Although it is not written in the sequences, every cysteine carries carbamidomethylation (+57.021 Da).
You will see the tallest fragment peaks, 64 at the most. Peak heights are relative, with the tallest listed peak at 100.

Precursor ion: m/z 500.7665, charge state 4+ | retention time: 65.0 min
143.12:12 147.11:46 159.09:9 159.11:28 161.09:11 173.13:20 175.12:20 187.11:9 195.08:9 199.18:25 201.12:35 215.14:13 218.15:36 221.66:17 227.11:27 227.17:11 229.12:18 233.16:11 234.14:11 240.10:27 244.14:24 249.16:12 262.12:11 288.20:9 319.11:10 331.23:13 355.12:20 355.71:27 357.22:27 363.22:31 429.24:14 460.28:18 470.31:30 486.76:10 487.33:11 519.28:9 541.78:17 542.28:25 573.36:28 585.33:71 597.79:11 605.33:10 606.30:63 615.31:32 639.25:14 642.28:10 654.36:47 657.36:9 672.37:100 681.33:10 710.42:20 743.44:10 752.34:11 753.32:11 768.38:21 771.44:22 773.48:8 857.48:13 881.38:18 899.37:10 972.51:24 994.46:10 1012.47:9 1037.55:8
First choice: SRLLDSVEQDFHLEIAK - firm, 99%
PTMs: none
Elemental formula: C88H142N24O29
Backbone bonds with an ion: 14 of 16
Residues whose order the peaks leave open: S1-R2, E8-Q9
Explained peaks: y1 (147.11), internal SV-CO (159.11), internal SV (187.11), internal LL-CO (199.18), y2-NH3 (201.12), y2 (218.15), b2-NH3 (227.11), internal LL (227.17), internal LD (229.12), b2 (244.14), y3 (331.23), y6(2+) (355.71), b3 (357.22), y7(2+) (429.24), y4 (460.28), b4 (470.31), y8(2+) (486.76), y9-H2O(2+) (541.78), y5 (573.36), b5 (585.33), y10-H2O(2+) (606.30), y10(2+) (615.31), b6-H2O (654.36), b6 (672.37), y6 (710.42), a7 (743.44), b7 (771.44), y7 (857.48), y8 (972.51)

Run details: Taxonomy: Homo sapiens. Sample details: material: healthy skin; clinical group: healthy volunteer. Peptides were produced with trypsin as the protease. The peptide ions were fragmented by HCD; the mass spectrometer was Q Exactive.